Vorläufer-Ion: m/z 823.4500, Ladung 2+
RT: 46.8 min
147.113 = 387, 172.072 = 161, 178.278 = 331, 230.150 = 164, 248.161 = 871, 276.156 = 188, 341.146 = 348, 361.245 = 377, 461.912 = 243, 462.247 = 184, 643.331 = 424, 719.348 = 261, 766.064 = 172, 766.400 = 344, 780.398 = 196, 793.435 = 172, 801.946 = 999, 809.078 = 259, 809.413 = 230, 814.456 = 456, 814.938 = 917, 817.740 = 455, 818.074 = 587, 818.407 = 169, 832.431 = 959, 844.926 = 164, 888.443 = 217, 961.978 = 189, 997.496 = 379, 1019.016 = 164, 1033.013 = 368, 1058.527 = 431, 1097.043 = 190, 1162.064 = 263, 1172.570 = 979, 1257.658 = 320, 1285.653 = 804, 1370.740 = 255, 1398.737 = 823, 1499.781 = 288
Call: (+43.01)-QYLRDLPENLLTK
Conf.: 90%
Competing matches: none close
Molecular formula: C73H120N20O23 | Calculated mass: 1644.8835 Da | Matched intensity: 56% | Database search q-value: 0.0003 | Precursor neutral mass: 1644.885 Da
Assignments: y(1) 147.113; b(1) 172.072; y(2)-H2O 230.150; y(2) 248.161; int. PEN 341.146; y(3) 361.245; b(10)++ 643.331; b(5) 719.348; precursor-NH3++ 814.938; b(6) 832.431; b(8) 1058.527; b(9) 1172.570; a(10) 1257.658; b(10) 1285.653; a(11) 1370.740; b(11) 1398.737; b(12) 1499.781

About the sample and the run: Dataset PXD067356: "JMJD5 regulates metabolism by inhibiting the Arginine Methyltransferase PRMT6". Organisms in this study: Homo sapiens and Mus musculus. PAC digest on HILIC beads (KingFisher) with trypsin; nanoLC on 25 cm Aurora C18 column, 70 min gradient; Orbitrap Fusion Lumos, DIA mode (45 windows). The digest was prepared with trypsin. Run on Orbitrap Fusion Lumos, fragmented with HCD.